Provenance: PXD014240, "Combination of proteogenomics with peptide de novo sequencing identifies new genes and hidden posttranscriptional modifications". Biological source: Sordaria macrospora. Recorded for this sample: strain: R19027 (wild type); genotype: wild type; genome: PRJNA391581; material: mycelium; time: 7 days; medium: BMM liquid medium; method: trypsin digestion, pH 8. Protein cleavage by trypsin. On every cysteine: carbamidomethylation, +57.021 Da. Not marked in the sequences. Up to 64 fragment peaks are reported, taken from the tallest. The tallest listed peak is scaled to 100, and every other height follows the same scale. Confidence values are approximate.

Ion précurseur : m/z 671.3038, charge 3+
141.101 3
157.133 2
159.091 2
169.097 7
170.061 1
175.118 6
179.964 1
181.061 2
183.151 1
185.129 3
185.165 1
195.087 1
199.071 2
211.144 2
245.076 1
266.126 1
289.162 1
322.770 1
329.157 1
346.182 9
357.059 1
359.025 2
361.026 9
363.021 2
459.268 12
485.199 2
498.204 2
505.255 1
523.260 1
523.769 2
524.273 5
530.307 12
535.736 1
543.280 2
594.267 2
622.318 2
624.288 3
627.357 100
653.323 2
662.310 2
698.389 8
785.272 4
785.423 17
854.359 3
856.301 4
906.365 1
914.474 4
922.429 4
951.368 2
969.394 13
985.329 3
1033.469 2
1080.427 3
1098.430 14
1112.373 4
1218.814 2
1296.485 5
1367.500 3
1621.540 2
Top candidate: IAGGHSTDDDEESAPALGGGR
Est. probability: 99%
Modifications: none | Chemical formula: C80H126N26O35 | Precursor error: +0.8 ppm | Explained intensity: 74% | Backbone bonds with an ion: 13 of 20 | Protein match: ER lumen protein retaining receptor (SMACR_02932, A0A8S9A0C5) | Observed mass: 2010.890 Da
Fragment annotation: internal AP-CO 141.101; a2 157.133; internal AP 169.097; y1 175.118; b2 185.129; internal GH 195.087; internal DE 245.076; y3 289.162; y4-NH3 329.157; y4 346.182; y5 459.268; b10++ 485.199; b6-H2O 505.255; b6 523.260; y6 530.307; y7 627.357; y8 698.389; y9 785.423; b9 854.359; y10 914.474; b10-H2O 951.368; b10 969.394; b11-H2O 1080.427; b11 1098.430; b13-H2O 1296.485